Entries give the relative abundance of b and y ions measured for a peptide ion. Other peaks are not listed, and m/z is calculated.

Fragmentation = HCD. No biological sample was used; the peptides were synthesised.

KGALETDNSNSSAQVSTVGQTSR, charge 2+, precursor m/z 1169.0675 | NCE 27
1967.890/9% [y19]
1838.848/18% [y18]
1789.856/18% [b18]
1737.800/21% [y17]
1622.773/48% [y16]
1508.730/18% [y15]
1502.708/33% [b15]
1421.698/12% [y14]
1403.640/15% [b14]
1307.655/21% [y13]
1275.581/18% [b13]
1220.623/24% [y12]
1204.544/9% [b12]
1133.591/27% [y11]
1117.512/18% [b11]
1105.020/24% [y22^2+]
1076.509/9% [y21^2+]
1062.554/30% [y10]
1030.480/12% [b10]
934.495/36% [y9]
835.427/100% [y8]
829.405/12% [b8]
748.395/21% [y7]
715.362/79% [b7]
647.347/15% [y6]
600.335/12% [b6]
548.279/91% [y5]
499.287/39% [b5]
491.257/9% [y4]
370.245/12% [b4]
363.199/15% [y3]
262.151/9% [y2]
257.161/6% [b3]
175.119/15% [y1]

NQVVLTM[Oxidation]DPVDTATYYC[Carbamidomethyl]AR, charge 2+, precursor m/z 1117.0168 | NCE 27
1891.856/12% [y16]
1792.788/46% [y15]
1679.704/42% [y14]
1578.656/32% [y13]
1431.621/43% [y12]
1316.594/86% [y11]
1120.473/12% [y9]
1005.446/11% [y8]
995.966/7% [y17^2+]
904.398/11% [y7]
833.361/12% [y6]
732.313/10% [y5]
655.377/7% [b6]
569.250/22% [y4]
554.330/10% [b5]
441.246/69% [b4]
406.187/8% [y3]
342.177/100% [b3]
243.109/81% [b2]

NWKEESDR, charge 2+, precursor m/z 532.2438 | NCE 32
949.437/4% [y7]
889.369/2% [b7]
763.358/100% [y6]
687.310/2% [b5]
635.263/90% [y5]
558.267/4% [b4]
506.221/26% [y4]
475.222/30% [y7^2+]
382.183/30% [y6^2+]
377.178/11% [y3]
301.130/19% [b2]
290.146/1% [y2]
175.119/22% [y1]

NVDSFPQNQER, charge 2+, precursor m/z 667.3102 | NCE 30
1120.502/56% [y9]
1005.475/23% [y8]
918.443/15% [y7]
771.374/100% [y6]
674.322/4% [y5]
563.246/2% [b5]
546.263/4% [y4]
459.725/3% [y7^2+]
432.220/2% [y3]
416.178/7% [b4]
386.191/10% [y6^2+]
329.146/9% [b3]
304.162/2% [y2]
214.119/26% [b2]
175.119/3% [y1]

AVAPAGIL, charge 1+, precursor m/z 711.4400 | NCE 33
580.345/12% [b7]
541.334/25% [y6]
470.297/100% [y5]
467.261/19% [b6]
410.240/33% [b5]
373.245/3% [y4]
339.203/78% [b4]
302.207/3% [y3]
245.186/2% [y2]
242.150/15% [b3]
171.113/19% [b2]

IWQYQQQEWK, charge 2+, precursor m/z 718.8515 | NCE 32
1323.612/10% [y9]
1137.532/73% [y8]
1009.474/100% [y7]
847.410/12% [b6]
846.410/34% [y6]
719.351/14% [b5]
718.352/32% [y5]
662.309/7% [y9^2+]
591.293/9% [b4]
590.293/24% [y4]
569.270/2% [y8^2+]
462.235/16% [y3]
428.229/29% [b3]
423.709/1% [y6^2+]
333.192/39% [y2]
300.171/93% [b2]
147.113/21% [y1]

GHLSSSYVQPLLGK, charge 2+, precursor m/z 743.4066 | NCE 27
1291.726/53% [y12]
1282.679/10% [b12]
1178.642/68% [y11]
1169.595/9% [b11]
1091.609/25% [y10]
1004.578/16% [y9]
959.458/29% [b9]
917.545/11% [y8]
831.400/15% [b8]
754.482/13% [y7]
732.331/8% [b7]
714.896/8% [y13^2+]
655.414/8% [y6]
585.301/4% [b11^2+]
569.268/5% [b6]
528.759/9% [b10^2+]
527.355/54% [y5]
482.236/6% [b5]
480.233/2% [b9^2+]
430.302/2% [y4]
416.203/2% [b8^2+]
395.204/17% [b4]
317.218/15% [y3]
308.172/60% [b3]
204.134/22% [y2]
195.088/100% [b2]
147.113/4% [y1]

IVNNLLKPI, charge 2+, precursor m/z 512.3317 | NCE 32
910.572/8% [y8]
811.504/36% [y7]
697.461/10% [y6]
583.418/6% [y5]
554.330/16% [b5]
470.334/17% [y4]
441.246/17% [b4]
357.250/48% [y3]
327.203/8% [b3]
229.155/100% [y2]
213.160/41% [b2]
132.102/14% [y1]

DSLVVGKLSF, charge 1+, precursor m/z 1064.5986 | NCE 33
899.520/6% [b9]
812.488/30% [b8]
749.456/2% [y7]
699.404/3% [b7]
650.387/12% [y6]
571.309/7% [b6]
551.319/28% [y5]
514.287/19% [b5]
494.297/17% [y4]
415.219/100% [b4]
366.202/4% [y3]
316.150/84% [b3]
253.118/4% [y2]
203.066/6% [b2]
166.086/2% [y1]

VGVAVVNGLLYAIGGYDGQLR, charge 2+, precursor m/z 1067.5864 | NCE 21
1708.902/18% [y16]
1609.833/23% [y15]
1495.790/17% [y14]
1325.685/32% [y12]
1269.757/40% [b13]
1212.601/51% [y11]
1156.672/23% [b12]
1085.635/25% [b11]
1049.537/60% [y10]
978.500/40% [y9]
922.572/33% [b10]
865.416/100% [y8]
809.488/12% [b9]
808.395/31% [y7]
639.382/11% [b7]
525.340/22% [b6]
473.283/9% [y4]
426.271/20% [b5]
327.203/16% [b4]
175.119/23% [y1]

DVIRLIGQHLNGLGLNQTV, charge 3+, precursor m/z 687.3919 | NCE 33
1259.722/2% [b11]
1145.679/4% [b10]
1032.595/6% [b9]
921.521/10% [b17^2+]
895.536/18% [b8]
857.492/28% [b16^2+]
800.470/25% [b15^2+]
767.477/3% [b7]
744.425/60% [y7]
743.928/100% [b14^2+]
715.417/25% [b13^2+]
710.456/9% [b6]
658.875/41% [b12^2+]
630.365/20% [b11^2+]
597.372/3% [b5]
573.343/14% [b10^2+]
516.801/22% [b9^2+]
484.288/3% [b4]
347.193/1% [y3]
219.134/26% [y2]
215.103/3% [b2]
118.086/8% [y1]
110.071/12% [H immonium]

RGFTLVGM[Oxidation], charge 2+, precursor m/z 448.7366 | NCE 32
731.420/34% [b7]
674.398/58% [b6]
575.330/74% [b5]
462.246/19% [b4]
361.198/2% [b3]
322.143/8% [y3]
223.075/100% [y2]
166.053/77% [y1]

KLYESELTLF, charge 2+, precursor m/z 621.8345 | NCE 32
1077.583/13% [b9]
964.499/54% [b8]
863.451/35% [b7]
750.367/47% [b6]
621.324/10% [b5]
534.292/12% [b4]
482.753/13% [b8^2+]
432.229/1% [b7^2+]
405.250/7% [b3]
380.218/2% [y3]
375.687/2% [b6^2+]
279.170/44% [y2]
242.186/4% [b2]
166.086/100% [y1]